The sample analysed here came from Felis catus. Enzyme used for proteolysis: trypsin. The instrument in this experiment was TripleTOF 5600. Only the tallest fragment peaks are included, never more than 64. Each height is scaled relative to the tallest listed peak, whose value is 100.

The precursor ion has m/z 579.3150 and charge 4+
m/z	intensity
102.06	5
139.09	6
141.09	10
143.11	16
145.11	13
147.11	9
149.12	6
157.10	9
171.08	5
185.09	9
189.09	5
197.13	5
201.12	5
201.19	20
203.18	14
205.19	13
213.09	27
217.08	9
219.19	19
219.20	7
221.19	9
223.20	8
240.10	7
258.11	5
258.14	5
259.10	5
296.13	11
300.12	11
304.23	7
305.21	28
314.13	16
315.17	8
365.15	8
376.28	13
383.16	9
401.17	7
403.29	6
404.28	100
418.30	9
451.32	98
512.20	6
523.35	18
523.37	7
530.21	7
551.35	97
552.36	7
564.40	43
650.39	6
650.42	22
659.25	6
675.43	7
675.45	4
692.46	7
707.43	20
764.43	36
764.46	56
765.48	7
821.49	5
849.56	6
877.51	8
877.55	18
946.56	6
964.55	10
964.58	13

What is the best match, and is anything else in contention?
[+304.2054]-VFVGGLSPDTSEEQIK[+304.2054]
How sure: 90%

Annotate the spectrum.
- y1, 451.32
- y2, 564.40
- y3, 692.46
- y4, 821.49
- b1, 404.28
- b2, 551.35
- b3, 650.42
- b4, 707.43
- b5, 764.46
- b6, 877.55
- b7, 964.58
- y3-17, 675.43
- b7-18, 946.56
- a1, 376.28
- a2, 523.35
- internal VG, 157.10
- internal TS-18, 171.08
- internal SP, 185.09
- internal TS, 189.09
- internal LS, 201.12
- internal PD, 213.09
- internal DT, 217.08
- internal EQ-18, 240.10
- internal EQ, 258.11
- internal GLS, 258.14
- internal PDT-18, 296.13
- internal SPD, 300.12
- internal PDT, 314.13
- internal GGLS, 315.17
- internal SPDT, 401.17
- internal PDTSE, 530.21
- internal PDTSEE, 659.25
- imm. E, 102.06
- cleaved tag, 305.21